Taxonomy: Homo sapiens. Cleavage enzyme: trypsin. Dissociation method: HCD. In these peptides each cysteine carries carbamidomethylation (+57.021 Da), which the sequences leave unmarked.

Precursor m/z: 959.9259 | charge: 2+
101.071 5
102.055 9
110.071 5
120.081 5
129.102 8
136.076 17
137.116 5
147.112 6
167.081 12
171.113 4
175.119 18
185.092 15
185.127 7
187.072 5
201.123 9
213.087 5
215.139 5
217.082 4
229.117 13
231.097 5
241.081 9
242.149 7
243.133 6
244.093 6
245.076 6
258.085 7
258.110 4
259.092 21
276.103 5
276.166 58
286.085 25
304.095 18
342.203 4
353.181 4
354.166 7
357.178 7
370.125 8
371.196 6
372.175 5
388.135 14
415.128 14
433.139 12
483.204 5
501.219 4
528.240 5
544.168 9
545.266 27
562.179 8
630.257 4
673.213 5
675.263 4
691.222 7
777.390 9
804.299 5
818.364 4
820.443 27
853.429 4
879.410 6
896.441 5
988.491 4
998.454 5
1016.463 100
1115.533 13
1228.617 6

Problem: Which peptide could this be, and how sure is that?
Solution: [Carbamyl]-EMEEELVPTGSEPGDTR
Match confidence: 99%

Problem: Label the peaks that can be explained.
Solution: imm. E (102.055); y(1) (175.119); internal-EL-CO (215.139); internal-SE (217.082); internal-EE-CO (231.097); internal-EE-H2O (241.081); internal-EL (243.133); internal-EE (259.092); a(2) (276.103); y(2) (276.166); b(2)-H2O (286.085); b(2) (304.095); internal-ELV (342.203); internal-EEL-H2O (354.166); internal-EEE-H2O (370.125); internal-EEL (372.175); internal-EEE (388.135); b(3)-H2O (415.128); b(3) (433.139); internal-EEEL (501.219); y(5)-NH3 (528.240); b(4)-H2O (544.168); y(5) (545.266); b(4) (562.179); b(5)-H2O (673.213); b(5) (691.222); b(6) (804.299); y(8) (818.364); y(10)-H2O (998.454); y(10) (1016.463); y(11) (1115.533); y(12) (1228.617)